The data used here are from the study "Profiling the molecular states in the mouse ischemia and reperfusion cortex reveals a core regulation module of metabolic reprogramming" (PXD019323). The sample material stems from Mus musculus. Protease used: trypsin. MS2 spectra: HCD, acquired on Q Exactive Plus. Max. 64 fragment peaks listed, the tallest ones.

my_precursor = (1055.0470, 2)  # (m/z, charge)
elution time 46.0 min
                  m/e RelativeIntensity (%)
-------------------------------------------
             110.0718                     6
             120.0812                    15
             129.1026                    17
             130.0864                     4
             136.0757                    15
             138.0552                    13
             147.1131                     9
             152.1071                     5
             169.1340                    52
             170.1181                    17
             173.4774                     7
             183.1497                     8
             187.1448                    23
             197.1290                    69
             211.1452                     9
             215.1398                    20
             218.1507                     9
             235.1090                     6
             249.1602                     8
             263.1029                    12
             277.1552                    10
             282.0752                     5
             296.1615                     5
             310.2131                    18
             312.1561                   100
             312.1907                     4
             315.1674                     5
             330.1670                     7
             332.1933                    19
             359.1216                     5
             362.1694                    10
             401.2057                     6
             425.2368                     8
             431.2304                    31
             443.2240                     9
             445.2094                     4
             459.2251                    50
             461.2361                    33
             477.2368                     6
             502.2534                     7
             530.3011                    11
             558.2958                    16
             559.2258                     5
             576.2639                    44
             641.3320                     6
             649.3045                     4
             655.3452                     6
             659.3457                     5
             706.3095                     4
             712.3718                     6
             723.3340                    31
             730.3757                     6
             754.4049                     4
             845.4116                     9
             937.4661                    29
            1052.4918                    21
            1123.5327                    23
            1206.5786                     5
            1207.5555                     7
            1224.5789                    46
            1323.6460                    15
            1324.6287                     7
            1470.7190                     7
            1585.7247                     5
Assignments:
- y1+ +K, 147.11
- y2+ +A, 218.15
- y3+ +N, 332.19
- y4+ +E, 461.24
- y5+ +D, 576.26
- y6+ +F, 723.33
- y7+ +K(+86.04), 937.47
- y8+ +D, 1052.49
- y9+ +A, 1123.53
- y10+ +T, 1224.58
- y11+ +V, 1323.65
- y12+ +F, 1470.72
- b2+ +IT, 215.14
- y1-H2O+, 129.10
- y1-NH3+, 130.09
- y3-NH3+, 315.17
- y4-H2O+, 443.22
- y6-NH3+, 706.31
- y10-NH3+, 1207.56
- b2-H2O+, 197.13
- b3-H2O+, 310.21
- a2+, 187.14
- LP-CO internal, 183.15
- LP internal, 211.15
- DF-CO internal, 235.11
- DF internal, 263.10
- PVD internal, 312.16
- TLP internal, 312.19
- DK(+86.04) internal, 330.17
- DEN internal, 359.12
- VDF internal, 362.17
- ADK(+86.04) internal, 401.21
- PVDF internal, 459.23
- DK(+86.04)F internal, 477.24
- TADK(+86.04) internal, 502.25
- PVDFV internal, 558.30
- PVDFVT internal, 659.35
- imm(F), 120.08
Possible identities:
  ITLPVDFVTADK(+86.04)FDENAK, 0.90
Chemical formula: C96H149N21O32; Theoretical neutral mass: 2108.0678 Da; Matched intensity: 74%; Cleavages seen: 13 of 17; Source protein: Phosphoglycerate kinase 1 (Pgk1, P09411); Observed mass: 2108.079 Da